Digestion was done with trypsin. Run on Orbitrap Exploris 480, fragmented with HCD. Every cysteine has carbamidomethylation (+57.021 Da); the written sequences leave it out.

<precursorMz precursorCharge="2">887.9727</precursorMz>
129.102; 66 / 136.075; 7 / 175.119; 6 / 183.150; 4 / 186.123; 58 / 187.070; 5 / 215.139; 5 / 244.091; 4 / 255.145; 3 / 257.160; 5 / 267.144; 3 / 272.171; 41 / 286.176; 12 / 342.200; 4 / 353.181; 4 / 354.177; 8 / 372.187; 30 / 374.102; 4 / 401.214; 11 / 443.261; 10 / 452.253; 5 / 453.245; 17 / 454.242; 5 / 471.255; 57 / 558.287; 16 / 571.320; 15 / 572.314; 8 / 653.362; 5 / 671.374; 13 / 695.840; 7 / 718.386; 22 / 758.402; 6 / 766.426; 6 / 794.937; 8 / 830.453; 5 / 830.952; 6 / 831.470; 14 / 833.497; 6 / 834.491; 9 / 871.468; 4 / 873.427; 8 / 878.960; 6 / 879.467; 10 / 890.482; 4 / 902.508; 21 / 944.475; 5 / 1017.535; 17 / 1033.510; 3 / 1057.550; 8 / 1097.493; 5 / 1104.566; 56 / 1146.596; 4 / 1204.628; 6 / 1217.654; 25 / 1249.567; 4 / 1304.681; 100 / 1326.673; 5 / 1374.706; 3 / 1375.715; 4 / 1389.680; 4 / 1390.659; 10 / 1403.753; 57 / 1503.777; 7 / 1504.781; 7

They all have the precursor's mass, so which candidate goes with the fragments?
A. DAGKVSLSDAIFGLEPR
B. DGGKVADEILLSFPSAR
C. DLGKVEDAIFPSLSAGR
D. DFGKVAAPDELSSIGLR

A, that is, DAGKVSLSDAIFGLEPR. b and y ions with a match: 27 for A, 2 for B, 3 for C and 2 for D.

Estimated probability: 99%
Interpreted peaks: 175.119 [y1], 186.123 [internal GK], 187.070 [b2], 244.091 [b3], 255.145 [y2-NH3], 257.160 [internal AGK], 272.171 [y2], 354.177 [b4-H2O], 372.187 [b4], 401.214 [y3], 443.261 [a5], 453.245 [b5-H2O], 471.255 [b5], 558.287 [b6], 571.320 [y5], 653.362 [b7-H2O], 671.374 [b7], 718.386 [y6], 758.402 [b8], 766.426 [y14(2+)], 794.937 [y15(2+)], 830.453 [y16(2+)], 830.952 [y16(2+)+i], 831.470 [y7], 873.427 [b9], 878.960 [prec-H2O(2+)], 879.467 [prec-H2O(2+)+i], 902.508 [y8], 944.475 [b10], 1017.535 [y9], 1057.550 [b11], 1104.566 [y10], 1204.628 [b12], 1217.654 [y11], 1304.681 [y12], 1403.753 [y13], 1503.777 [b15], 1504.781 [b15+i]